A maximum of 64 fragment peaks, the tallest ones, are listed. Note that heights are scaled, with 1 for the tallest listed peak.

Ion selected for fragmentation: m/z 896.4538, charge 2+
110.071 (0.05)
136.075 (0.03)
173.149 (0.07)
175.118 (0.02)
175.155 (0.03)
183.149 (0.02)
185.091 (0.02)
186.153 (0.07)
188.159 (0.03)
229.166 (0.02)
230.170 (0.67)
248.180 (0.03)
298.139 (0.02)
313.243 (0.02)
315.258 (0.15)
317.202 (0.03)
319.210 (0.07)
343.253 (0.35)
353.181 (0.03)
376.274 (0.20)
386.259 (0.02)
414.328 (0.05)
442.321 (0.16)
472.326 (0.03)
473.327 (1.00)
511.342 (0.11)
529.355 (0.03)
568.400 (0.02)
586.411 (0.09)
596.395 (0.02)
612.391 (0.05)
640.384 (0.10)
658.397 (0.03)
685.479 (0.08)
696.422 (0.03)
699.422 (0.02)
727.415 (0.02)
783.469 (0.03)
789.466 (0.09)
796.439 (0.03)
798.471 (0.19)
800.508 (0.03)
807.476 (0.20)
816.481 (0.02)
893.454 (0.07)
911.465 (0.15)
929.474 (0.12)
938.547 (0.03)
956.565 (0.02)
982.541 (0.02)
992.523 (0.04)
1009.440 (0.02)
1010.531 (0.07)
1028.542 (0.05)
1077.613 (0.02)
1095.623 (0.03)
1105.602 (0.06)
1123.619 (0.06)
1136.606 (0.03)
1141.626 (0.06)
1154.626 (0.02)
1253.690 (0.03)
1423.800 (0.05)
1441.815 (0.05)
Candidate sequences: {"(+229.16)-LVSES(+79.97)S(+79.97)DVLPK(+229.16)": 0.80, "(+229.16)-LVS(+79.97)ESS(+79.97)DVLPK(+229.16)": 0.20}
Source protein: Keratin, type II cytoskeletal 8 (KRT8, P05787)
Protein positions: 473-483
Ions assigned (best match):
m/z 473.327: y2
m/z 230.170: cleaved tag
m/z 343.253: b1
m/z 376.274: y1
m/z 442.321: b2
m/z 315.258: a1
m/z 511.342: b3-18
m/z 640.384: b4-18
m/z 586.411: y3
m/z 685.479: y4
m/z 414.328: a2
m/z 658.397: b4
m/z 800.508: y5
m/z 529.355: b3
m/z 568.400: y3-18
m/z 727.415: b5-98
m/z 1009.440: b7-98

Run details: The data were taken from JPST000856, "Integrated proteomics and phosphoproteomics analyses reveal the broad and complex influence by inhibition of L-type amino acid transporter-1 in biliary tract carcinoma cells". Material from Homo sapiens was analysed. Sample conditions: strain: HuCCT1; material: biliary tract cancer cells; extract: IMAC phosphopeptide enrichment. The digesting enzyme was trypsin. Instrument of acquisition: Q Exactive.